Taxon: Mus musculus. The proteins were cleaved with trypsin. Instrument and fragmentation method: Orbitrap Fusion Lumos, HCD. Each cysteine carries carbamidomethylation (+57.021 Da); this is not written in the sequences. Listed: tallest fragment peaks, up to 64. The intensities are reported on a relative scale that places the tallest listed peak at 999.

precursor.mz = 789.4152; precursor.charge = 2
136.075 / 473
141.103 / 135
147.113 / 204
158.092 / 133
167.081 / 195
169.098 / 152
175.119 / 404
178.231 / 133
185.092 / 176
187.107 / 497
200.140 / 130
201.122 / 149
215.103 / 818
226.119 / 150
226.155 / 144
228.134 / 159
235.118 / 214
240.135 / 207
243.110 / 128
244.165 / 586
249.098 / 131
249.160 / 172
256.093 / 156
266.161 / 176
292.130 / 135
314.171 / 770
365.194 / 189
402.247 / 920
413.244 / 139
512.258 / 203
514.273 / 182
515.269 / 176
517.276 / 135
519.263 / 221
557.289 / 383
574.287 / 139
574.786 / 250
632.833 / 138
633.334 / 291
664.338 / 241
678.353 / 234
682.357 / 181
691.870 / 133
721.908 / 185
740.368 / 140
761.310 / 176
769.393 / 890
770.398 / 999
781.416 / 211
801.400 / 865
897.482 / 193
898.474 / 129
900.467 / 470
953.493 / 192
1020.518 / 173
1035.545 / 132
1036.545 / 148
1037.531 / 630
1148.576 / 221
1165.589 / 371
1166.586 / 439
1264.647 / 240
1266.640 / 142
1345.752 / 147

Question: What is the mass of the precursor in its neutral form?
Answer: M = (m/z − 1.00728) × 2 = 1576.816 Da.

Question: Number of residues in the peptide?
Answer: 14 residues in total.

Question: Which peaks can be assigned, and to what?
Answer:
- y1, 175.119
- y4, 402.247
- y5, 517.276
- y6, 664.338
- y7, 801.400
- y8, 900.467
- y9, 1037.531
- y9(2+), 519.263
- y10, 1165.589
- y11, 1264.647
- y11(2+), 632.833
- y12(2+), 682.357
- b2, 215.103
- b3, 314.171
- b4, 413.244
- b6, 678.353
- y1-NH3, 158.092
- y9-NH3, 1020.518
- y10-NH3, 1148.576
- y10-H2O(2+), 574.287
- y10-NH3(2+), 574.786
- a2, 187.107
- internal VQ-CO, 200.140
- internal VQ, 228.134
- internal VQH, 365.194
- y10 13C, 1166.586

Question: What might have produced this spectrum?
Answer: DVVVQHVHFDGLGR (firm, 99%)

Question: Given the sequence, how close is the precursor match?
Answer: Error in ppm: +3.1 (calculated m/z 789.4128).